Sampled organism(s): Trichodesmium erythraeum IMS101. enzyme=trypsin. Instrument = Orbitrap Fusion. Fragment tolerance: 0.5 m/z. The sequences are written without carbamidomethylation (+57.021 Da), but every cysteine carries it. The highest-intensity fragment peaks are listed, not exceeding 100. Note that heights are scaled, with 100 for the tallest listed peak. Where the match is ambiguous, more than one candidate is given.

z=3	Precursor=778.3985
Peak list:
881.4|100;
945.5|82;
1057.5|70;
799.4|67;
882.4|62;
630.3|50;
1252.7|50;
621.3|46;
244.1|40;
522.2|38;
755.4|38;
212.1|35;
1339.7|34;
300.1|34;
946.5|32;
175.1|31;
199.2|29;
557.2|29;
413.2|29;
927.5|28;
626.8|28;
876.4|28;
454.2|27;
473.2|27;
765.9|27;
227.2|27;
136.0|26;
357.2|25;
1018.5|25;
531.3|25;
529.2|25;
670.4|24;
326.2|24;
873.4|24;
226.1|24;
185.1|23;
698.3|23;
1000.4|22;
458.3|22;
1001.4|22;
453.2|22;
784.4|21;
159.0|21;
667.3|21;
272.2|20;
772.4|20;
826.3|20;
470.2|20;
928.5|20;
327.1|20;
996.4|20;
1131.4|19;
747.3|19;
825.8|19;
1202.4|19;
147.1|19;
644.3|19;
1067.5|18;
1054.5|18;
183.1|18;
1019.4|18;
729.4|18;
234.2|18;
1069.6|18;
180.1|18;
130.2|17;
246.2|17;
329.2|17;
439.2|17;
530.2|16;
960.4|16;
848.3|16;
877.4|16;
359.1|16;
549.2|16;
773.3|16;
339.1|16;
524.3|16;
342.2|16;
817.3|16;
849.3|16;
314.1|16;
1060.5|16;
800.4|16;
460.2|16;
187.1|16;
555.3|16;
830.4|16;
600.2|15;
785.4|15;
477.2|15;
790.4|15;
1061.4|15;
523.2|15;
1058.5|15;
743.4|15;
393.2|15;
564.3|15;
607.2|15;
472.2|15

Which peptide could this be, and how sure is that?
- AATLGGATFLDIAADPNLVEM(ox)AR: 99%

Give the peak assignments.
y1 = 175.1; b3-H2O = 226.1; b3 = 244.1; y2 = 246.2; a4 = 329.2; b4-H2O = 339.1; b4 = 357.2; y3 = 393.2; b6-H2O = 453.2; y8++ = 473.2; y4 = 522.2; y4 iso1 = 523.2; b7-H2O = 524.3; y5 = 621.3; b16++ = 743.4; b9 = 790.4; y7-H2O = 830.4; y7 = 848.3; y8 = 945.5; y8 iso1 = 946.5; y18++ = 960.4; b11-H2O = 1000.4; b11 = 1018.5; b11 iso1 = 1019.4; y9 = 1060.5

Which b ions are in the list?
b3, b4, b9, b11 and b16.

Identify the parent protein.
DUF561 domain-containing protein (Tery_4571, Q10W27), residues 37 to 59.

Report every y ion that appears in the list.
y1, y2, y3, y4, y5, y7, y8, y9 and y18.

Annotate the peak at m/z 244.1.
The ion observed at m/z 244.1 is b3. It represents the first 3 residues (AAT), charge 1+.